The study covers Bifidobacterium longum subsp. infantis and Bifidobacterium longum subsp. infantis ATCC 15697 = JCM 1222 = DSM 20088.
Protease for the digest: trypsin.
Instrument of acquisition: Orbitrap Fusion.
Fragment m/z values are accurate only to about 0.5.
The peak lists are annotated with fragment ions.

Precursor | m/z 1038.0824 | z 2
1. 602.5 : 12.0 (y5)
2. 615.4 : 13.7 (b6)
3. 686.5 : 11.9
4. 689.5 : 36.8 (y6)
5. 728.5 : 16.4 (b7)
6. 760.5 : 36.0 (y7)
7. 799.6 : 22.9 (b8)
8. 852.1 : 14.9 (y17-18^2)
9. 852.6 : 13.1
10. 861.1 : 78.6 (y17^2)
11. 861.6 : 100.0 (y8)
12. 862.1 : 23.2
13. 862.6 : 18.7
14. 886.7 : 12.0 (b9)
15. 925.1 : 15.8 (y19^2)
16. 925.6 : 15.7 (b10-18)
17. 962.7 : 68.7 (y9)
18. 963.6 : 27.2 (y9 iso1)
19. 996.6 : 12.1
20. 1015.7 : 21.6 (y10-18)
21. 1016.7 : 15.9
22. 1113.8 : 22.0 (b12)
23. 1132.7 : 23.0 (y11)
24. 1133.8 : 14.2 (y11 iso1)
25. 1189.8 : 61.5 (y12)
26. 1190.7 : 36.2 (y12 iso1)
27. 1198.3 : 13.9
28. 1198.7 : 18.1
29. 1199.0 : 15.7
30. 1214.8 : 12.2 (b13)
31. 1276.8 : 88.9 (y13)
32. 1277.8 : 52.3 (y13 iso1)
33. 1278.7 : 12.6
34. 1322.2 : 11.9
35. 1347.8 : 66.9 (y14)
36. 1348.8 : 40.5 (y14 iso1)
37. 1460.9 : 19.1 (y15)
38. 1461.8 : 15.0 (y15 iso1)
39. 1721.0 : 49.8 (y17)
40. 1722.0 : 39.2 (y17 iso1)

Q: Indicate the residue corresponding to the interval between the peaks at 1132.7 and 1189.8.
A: The spacing comes out at 57.1. That corresponds to glycine (G), residue mass 57.0.

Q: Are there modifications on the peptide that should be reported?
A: No, none to report.

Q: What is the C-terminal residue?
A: Arginine [R].

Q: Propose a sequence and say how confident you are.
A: LIGAPYLASGVATTASNLLSR
Posterior probability: 99%

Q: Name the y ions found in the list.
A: y5, y6, y7, y8, y9, y11, y12, y13, y14, y15, y17 and y19.